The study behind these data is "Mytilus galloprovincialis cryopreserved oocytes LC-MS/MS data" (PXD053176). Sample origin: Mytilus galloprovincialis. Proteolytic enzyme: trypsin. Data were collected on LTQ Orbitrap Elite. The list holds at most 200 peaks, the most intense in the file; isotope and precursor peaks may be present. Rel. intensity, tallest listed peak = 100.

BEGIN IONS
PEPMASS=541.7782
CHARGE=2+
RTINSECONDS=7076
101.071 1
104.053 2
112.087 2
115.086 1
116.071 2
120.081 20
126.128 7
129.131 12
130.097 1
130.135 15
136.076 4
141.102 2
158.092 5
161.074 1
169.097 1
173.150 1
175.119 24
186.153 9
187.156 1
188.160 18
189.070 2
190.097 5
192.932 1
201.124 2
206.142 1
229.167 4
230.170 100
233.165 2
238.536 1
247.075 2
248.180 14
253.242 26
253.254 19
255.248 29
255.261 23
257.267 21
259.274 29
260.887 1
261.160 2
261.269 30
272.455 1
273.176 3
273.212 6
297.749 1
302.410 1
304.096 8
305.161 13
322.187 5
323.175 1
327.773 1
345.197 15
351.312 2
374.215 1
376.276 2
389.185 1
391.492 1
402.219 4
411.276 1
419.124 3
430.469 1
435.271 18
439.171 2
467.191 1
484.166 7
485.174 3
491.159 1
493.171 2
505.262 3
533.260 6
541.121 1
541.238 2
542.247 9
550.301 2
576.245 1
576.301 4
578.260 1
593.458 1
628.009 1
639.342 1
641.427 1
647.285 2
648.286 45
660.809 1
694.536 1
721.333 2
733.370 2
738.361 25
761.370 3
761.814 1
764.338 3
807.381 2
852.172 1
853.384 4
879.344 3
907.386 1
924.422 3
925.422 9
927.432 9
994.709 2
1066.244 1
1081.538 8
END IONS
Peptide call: (tmt)-N(deam)GMDIFR (0.99)
Elemental formula: C44[13C]4H76N11[15N]O14S | Calculated mass: 1081.5429 Da | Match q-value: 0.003 | Precursor neutral mass: 1081.542 Da | Residues whose order the peaks leave open: none
Peaks accounted for: intact tag 230.17, b4 648.29, y6 738.36, y1 175.12, immonium F 120.08, y3 435.27, tag reporter 130.14, b1 345.20, y2-NH3 305.16, tag reporter 129.13, GMD internal 304.10, tag reporter 126.13, b3 533.26, y2 322.19, y1-NH3 158.09, b2 402.22, a3 505.26, b5 761.37, immonium R-NH3 112.09, y6-NH3 721.33, y4 550.30, immonium M 104.05